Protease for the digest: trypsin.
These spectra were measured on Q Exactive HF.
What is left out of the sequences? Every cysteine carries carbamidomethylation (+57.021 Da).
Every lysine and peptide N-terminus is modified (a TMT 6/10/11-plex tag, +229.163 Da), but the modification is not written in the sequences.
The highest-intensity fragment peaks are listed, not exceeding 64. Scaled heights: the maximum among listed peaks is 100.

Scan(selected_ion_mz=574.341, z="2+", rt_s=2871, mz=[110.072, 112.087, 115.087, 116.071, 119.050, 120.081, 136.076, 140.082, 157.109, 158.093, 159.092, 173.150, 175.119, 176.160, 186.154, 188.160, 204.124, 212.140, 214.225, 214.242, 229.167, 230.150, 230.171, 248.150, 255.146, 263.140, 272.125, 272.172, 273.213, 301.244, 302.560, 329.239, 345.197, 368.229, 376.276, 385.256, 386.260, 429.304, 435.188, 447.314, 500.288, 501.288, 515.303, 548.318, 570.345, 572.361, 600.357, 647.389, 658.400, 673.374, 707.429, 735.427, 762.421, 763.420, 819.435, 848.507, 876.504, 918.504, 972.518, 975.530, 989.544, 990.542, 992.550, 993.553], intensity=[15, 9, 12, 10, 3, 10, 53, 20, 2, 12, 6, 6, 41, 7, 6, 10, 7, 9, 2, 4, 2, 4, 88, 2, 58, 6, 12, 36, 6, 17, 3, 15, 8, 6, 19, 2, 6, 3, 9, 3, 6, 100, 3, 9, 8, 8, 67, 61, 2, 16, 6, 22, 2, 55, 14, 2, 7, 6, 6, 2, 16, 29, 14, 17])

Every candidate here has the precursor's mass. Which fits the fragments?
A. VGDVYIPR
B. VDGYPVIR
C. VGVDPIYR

A.

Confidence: secure
Ion assignments:
imm. R-NH3 112.087
imm. Y 136.076
y1-H2O+ 157.109
y1-NH3+ 158.093
y1+ 175.119
whole tag 230.171
y2-NH3+ 255.146
internal VY 263.140
internal GDV 272.125
y2+ 272.172
a1+ 301.244
b1+ 329.239
y3-NH3+ 368.229
y3+ 385.256
b2+ 386.260
internal GDVY 435.188
b3+ 501.288
y4+ 548.318
a4+ 572.361
b4+ 600.357
y5+ 647.389
a5+ 735.427
y6+ 762.421
b5+ 763.420
y7+ 819.435
a6+ 848.507
b6+ 876.504